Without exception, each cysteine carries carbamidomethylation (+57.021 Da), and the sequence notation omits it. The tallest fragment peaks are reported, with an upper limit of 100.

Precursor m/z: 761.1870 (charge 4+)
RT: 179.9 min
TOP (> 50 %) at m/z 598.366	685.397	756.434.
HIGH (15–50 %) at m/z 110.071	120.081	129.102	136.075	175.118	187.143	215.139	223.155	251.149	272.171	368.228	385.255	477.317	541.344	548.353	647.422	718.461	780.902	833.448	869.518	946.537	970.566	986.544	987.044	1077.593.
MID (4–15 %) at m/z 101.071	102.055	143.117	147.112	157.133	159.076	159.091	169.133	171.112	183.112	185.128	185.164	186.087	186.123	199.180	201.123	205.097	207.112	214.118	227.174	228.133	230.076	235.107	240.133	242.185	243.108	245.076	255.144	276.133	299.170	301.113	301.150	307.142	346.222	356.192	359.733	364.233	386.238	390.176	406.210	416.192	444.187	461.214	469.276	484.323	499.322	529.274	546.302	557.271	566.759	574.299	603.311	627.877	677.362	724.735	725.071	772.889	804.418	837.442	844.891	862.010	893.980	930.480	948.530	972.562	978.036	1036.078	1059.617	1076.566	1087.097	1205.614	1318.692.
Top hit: HILLAVANDEELNQLLKGVTIASGGVLPR picked at isotope +1
Confidence: strong
Next best: none
Molecular formula: C135H230N38O41 | Calculated monoisotopic mass: 3039.7081 Da | Share of listed intensity explained: 71% | Taxon: Homo sapiens | Order not fixed by the main ion series: H1-I2, N8-E10, N13-Q14, K17-G18
Fragment matches: immonium Q (101.071), immonium E (102.055), immonium H (110.071), int. AV-CO (143.117), int. LA-CO (157.133), int. AS (159.076), int. AV (171.112), y1 (175.118), int. VT-H2O (183.112), int. LA (185.128), int. AN (186.087), int. KG (186.123), int. TI-CO (187.143), int. IL-CO (199.180), int. VT (201.123), int. GGV (214.118), int. TI (215.139), a2 (223.155), int. IL (227.174), int. LN (228.133), int. ND (230.076), int. LK (242.185), int. NQ (243.108), int. DE (245.076), b2 (251.149), y2-NH3 (255.144), y2 (272.171), int. AND (301.113), int. SGGV (301.150), b3-H2O (346.222), int. LNQ (356.192), b7++ (359.733), b3 (364.233), y3-NH3 (368.228), y3 (385.255), int. KGVT (386.238), int. LNQL (469.276), b4 (477.317), y4 (484.323), y5 (541.344), b5 (548.353), y6 (598.366), b11++ (603.311), y13++ (627.877), b6 (647.422), y7 (685.397), b7 (718.461), b20+++ (724.735), b20+++ M+1 (725.071), y8 (756.434), b14++ (780.902), b15++ (837.442), y17++ (862.010), y9 (869.518), b16++ (893.980), y10 (970.566), b18-NH3++ (978.036), b18++ (986.544), b18++ M+1 (987.044), b19++ (1036.078), b10 (1076.566), b20-H2O++ (1077.593), b11 (1205.614), b12 (1318.692)

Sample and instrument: Origin (species): Homo sapiens. The protease used was trypsin. Precursor fragmentation: HCD.